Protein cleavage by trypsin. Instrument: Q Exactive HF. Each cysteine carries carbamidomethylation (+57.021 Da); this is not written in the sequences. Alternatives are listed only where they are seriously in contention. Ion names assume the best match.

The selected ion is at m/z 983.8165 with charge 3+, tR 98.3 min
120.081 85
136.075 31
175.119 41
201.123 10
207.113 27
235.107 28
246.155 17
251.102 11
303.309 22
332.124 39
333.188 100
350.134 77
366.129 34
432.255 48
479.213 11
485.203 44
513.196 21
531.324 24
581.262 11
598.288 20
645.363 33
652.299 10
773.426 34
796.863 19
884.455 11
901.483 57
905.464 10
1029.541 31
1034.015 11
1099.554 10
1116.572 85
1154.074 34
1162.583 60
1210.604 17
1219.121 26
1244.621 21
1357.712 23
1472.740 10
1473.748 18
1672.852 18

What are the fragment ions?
[(120.081, "imm(F)"), (136.075, "imm(Y)"), (175.119, "y1"), (201.123, "internal LS"), (207.113, "a2"), (235.107, "b2"), (246.155, "y2"), (332.124, "b3-H2O"), (333.188, "y3"), (350.134, "b3"), (366.129, "internal SDY"), (432.255, "y4"), (479.213, "internal SDYL"), (485.203, "a4"), (513.196, "b4"), (531.324, "y5"), (645.363, "y6"), (773.426, "y7"), (796.863, "b14 2+"), (884.455, "y8-NH3"), (901.483, "y8"), (905.464, "y16 2+"), (1029.541, "y9"), (1034.015, "y18 2+"), (1099.554, "y10-NH3"), (1116.572, "y10"), (1154.074, "y21-NH3 2+"), (1162.583, "y21 2+"), (1210.604, "y22-NH3 2+"), (1219.121, "y22 2+"), (1244.621, "y11"), (1357.712, "y12"), (1472.740, "y13"), (1473.748, "y13 iso1"), (1672.852, "y15")]

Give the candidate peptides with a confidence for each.
* FSDYLSAVEQHSLDLQSQQQNVVSAR	0.99